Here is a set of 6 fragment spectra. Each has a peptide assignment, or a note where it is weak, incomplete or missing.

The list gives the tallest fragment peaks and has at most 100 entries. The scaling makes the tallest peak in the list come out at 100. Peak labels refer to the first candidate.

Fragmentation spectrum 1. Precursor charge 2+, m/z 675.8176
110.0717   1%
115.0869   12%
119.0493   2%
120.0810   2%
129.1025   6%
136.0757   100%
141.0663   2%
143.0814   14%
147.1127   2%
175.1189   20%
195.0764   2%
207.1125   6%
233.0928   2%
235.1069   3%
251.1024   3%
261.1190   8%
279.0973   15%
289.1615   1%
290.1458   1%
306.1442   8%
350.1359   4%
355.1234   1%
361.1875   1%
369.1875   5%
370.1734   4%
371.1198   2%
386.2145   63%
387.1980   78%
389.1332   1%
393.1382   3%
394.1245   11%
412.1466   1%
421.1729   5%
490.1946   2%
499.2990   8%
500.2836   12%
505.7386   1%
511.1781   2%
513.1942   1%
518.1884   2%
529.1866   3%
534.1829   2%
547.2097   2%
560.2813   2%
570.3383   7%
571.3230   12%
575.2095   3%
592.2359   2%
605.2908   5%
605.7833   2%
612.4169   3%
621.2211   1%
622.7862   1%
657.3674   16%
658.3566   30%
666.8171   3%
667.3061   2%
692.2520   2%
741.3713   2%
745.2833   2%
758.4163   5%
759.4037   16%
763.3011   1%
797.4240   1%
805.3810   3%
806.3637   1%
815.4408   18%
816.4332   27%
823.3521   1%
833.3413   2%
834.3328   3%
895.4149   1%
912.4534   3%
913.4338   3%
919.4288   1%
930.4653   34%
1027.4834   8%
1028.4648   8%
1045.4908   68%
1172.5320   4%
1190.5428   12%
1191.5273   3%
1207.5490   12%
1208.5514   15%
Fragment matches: 115.0869 = a2 | 136.0757 = Imm-Y | 143.0814 = b2 | 175.1189 = y1 | 207.1125 = int(AY-CO) | 235.1069 = int(AY) | 251.1024 = int(YD-CO) | 279.0973 = int(YD) | 289.1615 = y2 | 306.1442 = b3 | 350.1359 = int(AYD) | 369.1875 = y3-NH3 | 386.2145 = y3 | 389.1332 = int(DN[Deamidated]GT) | 394.1245 = int(YDN[Deamidated]) | 421.1729 = b4 | 499.2990 = y4 | 518.1884 = b5-H2O | 570.3383 = y5 | 575.2095 = b6-H2O | 657.3674 = y6 | 666.8171 = precursor-H2O^2 | 667.3061 = precursor-NH3^2 | 758.4163 = y7 | 797.4240 = y8-H2O | 815.4408 = y8 | 834.3328 = b9-H2O | 912.4534 = y9-H2O | 913.4338 = y9-NH3 | 930.4653 = y9 | 1027.4834 = y10-H2O | 1028.4648 = y10-NH3 | 1045.4908 = y10 | 1190.5428 = y11-H2O | 1191.5273 = y11-NH3 | 1208.5514 = y11
Sequences that fit:
* AAYDN[Deamidated]GTSAIPNR (0.85)
* AAYDNGTSAIPN[Deamidated]R (0.15)
The peaks do not settle the modification site.
Chemical formula: C56H87N17O22; Error: -0.4 ppm; Share of listed intensity explained: 64%

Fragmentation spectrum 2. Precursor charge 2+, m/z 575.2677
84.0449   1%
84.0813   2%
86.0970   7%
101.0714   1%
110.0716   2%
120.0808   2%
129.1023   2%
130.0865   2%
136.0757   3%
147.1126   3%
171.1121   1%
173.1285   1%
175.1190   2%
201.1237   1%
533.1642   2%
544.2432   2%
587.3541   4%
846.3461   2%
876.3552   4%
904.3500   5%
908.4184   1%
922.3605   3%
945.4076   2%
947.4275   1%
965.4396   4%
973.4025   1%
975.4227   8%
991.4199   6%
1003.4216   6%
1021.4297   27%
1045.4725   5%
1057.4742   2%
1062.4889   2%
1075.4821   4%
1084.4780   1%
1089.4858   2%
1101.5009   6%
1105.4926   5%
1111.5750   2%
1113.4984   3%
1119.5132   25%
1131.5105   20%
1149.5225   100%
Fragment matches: 84.0813 = Imm-K-NH3 | 120.0808 = Imm-F | 129.1023 = y1-H2O | 130.0865 = y1-NH3 | 147.1126 = y1 | 587.3541 = y5 | 876.3552 = a9 | 904.3500 = b9 | 908.4184 = y8 | 947.4275 = y9-H2O | 965.4396 = y9 | 975.4227 = a10 | 1003.4216 = b10 | 1045.4725 = y10-NH3 | 1062.4889 = y10 | 1149.5225 = precursor
Sequences that fit:
* SPGPGEPPFVK with a calcium ion in place of two protons (+37.947 Da); the site is not settled (0.40)

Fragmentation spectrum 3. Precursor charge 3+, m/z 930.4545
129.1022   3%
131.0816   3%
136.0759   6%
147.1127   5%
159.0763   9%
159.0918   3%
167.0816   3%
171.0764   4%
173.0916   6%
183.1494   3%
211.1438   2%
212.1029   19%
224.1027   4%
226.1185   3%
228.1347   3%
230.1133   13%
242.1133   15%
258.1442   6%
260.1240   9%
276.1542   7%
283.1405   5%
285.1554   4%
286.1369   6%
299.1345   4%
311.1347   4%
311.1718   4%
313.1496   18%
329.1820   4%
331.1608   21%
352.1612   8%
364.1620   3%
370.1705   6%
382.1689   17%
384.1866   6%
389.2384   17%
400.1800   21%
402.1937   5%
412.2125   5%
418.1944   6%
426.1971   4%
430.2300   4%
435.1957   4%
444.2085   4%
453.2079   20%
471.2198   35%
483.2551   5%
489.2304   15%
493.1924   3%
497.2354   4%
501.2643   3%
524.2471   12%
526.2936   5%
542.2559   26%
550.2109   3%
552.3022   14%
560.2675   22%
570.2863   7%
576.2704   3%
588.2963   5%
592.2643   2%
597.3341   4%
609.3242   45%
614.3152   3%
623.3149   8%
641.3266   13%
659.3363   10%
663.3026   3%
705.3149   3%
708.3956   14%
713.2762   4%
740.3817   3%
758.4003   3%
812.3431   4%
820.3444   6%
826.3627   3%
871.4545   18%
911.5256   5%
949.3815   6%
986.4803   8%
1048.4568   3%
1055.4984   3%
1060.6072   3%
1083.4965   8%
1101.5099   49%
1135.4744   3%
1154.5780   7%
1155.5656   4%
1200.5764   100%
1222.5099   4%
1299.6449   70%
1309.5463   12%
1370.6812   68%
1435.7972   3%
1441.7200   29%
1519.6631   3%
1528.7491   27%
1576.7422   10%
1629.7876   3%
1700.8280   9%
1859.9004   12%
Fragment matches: 228.1347 = b3 | 526.2936 = b7 | 576.2704 = y6 | 597.3341 = b8 | 705.3149 = y7 | 820.3444 = y8 | 949.3815 = y9 | 1048.4568 = y10 | 1135.4744 = y11 | 1222.5099 = y12 | 1309.5463 = y13 | 1519.6631 = y15
Sequences that fit:
* LGGAGAVAPLVTDM[Oxidation]PLSSSVEDETGEGGR picked at isotope +1 (0.90)
Chemical formula: C115H190N32O46S; Share of listed intensity explained: 5%

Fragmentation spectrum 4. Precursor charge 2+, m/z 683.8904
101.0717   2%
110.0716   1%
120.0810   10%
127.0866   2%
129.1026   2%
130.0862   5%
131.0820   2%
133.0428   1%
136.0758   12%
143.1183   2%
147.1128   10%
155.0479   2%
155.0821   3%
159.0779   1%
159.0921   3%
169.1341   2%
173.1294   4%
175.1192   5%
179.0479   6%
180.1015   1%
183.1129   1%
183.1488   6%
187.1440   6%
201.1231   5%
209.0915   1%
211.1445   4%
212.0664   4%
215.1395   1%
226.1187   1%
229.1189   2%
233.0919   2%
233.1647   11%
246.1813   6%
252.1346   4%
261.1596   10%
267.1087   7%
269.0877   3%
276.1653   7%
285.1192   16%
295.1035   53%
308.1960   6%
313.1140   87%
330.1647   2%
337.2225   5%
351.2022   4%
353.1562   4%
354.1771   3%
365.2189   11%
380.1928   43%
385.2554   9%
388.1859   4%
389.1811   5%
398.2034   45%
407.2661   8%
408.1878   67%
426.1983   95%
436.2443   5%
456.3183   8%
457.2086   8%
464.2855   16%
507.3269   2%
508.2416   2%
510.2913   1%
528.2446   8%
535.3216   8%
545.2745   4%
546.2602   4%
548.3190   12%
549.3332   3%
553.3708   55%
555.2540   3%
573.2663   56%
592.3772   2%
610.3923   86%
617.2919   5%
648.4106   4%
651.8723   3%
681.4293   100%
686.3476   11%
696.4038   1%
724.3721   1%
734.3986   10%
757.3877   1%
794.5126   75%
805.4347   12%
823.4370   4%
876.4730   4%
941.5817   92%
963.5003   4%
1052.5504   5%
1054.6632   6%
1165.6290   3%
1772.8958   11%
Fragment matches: 120.0810 = Imm-F | 127.0866 = int(GP-CO) | 129.1026 = y1-H2O | 130.0862 = y1-NH3 | 131.0820 = int(GT-CO) | 147.1128 = y1 | 155.0821 = int(GP) | 159.0779 = int(GT) | 183.1488 = int(PL-CO) | 187.1440 = int(TI-CO) | 211.1445 = int(PL) | 212.0664 = b3 | 215.1395 = int(TI) | 226.1187 = int(AGP) | 233.1647 = int(IF-CO) | 246.1813 = y2 | 252.1346 = int(GPP) | 261.1596 = int(IF) | 285.1192 = a4 | 295.1035 = b4-H2O | 308.1960 = int(PPL) | 313.1140 = b4 | 365.2189 = int(GPPL) | 398.2034 = a5 | 407.2661 = int(PPLV) | 408.1878 = b5-H2O | 426.1983 = b5 | 456.3183 = y4 | 545.2745 = a6 | 553.3708 = y5 | 555.2540 = b6-H2O | 573.2663 = b6 | 610.3923 = y6 | 681.4293 = y7 | 686.3476 = b7 | 757.3877 = b8 | 794.5126 = y8 | 941.5817 = y9 | 1054.6632 = y10
Sequences that fit:
* GN[Ammonia-loss]GTIFLAGPPLVK (0.70)

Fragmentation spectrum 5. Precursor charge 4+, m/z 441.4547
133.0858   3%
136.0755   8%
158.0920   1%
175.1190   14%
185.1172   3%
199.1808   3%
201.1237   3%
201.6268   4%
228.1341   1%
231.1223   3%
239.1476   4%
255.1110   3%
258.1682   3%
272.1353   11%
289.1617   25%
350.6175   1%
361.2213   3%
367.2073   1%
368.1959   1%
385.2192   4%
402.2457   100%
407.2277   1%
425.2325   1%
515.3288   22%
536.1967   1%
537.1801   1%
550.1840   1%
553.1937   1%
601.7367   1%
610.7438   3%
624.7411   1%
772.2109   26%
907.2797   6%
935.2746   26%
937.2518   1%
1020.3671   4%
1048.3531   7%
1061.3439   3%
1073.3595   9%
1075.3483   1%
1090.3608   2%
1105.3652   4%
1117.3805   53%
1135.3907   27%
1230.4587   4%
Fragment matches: 136.0755 = Imm-Y | 158.0920 = y1-NH3 | 175.1190 = y1 | 201.1237 = int(LS) | 201.6268 = y3^2 | 228.1341 = int(LN) | 258.1682 = y4^2 | 272.1353 = y2-NH3 | 289.1617 = y2 | 385.2192 = y3-NH3 | 402.2457 = y3 | 515.3288 = y4 | 772.2109 = b6 | 907.2797 = a7 | 935.2746 = b7 | 1048.3531 = b8 | 1117.3805 = b9-H2O | 1135.3907 = b9 | 1230.4587 = b10-H2O
Sequences that fit:
* MPC[Carbamidomethyl]TEDYLSLILNR, carrying a potassium ion in place of a proton (+37.956 Da) at an undetermined site (0.90)

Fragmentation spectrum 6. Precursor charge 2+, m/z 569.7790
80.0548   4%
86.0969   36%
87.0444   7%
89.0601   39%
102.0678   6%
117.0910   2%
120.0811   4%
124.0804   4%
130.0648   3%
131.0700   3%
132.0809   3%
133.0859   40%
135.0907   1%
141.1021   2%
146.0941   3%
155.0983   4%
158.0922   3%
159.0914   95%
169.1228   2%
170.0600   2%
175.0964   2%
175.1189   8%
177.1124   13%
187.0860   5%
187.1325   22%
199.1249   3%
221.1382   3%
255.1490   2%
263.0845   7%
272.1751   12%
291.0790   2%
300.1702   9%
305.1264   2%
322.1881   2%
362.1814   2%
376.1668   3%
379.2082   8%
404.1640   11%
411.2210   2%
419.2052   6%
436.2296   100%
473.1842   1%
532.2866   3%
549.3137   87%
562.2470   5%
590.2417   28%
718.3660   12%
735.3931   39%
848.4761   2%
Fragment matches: 86.0969 = Imm-L/I | 120.0811 = Imm-F | 158.0922 = y1-NH3 | 159.0914 = Imm-W | 175.1189 = y1 | 263.0845 = a2 | 272.1751 = int(LW-CO) | 291.0790 = b2 | 300.1702 = int(LW) | 322.1881 = y2 | 362.1814 = y3-NH3 | 376.1668 = a3 | 379.2082 = y3 | 404.1640 = b3 | 419.2052 = y4-NH3 | 436.2296 = y4 | 532.2866 = y5-NH3 | 549.3137 = y5 | 562.2470 = a4 | 590.2417 = b4 | 718.3660 = y6-NH3 | 735.3931 = y6 | 848.4761 = y7
Sequences that fit:
* C[Pyro-carbamidomethyl]FLWLGGFR (0.75)

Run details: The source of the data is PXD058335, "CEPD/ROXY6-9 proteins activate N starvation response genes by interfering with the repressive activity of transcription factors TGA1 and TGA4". Sample: Arabidopsis thaliana. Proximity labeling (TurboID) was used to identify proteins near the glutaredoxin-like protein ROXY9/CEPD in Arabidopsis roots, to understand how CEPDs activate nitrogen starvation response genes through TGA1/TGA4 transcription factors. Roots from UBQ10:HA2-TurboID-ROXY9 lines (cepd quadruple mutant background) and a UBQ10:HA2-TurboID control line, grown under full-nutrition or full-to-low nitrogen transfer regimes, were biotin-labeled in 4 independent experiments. Digestion was done with trypsin. For these measurements the instrument was Q Exactive HF. Note that fragments of known charge are reported as if singly charged.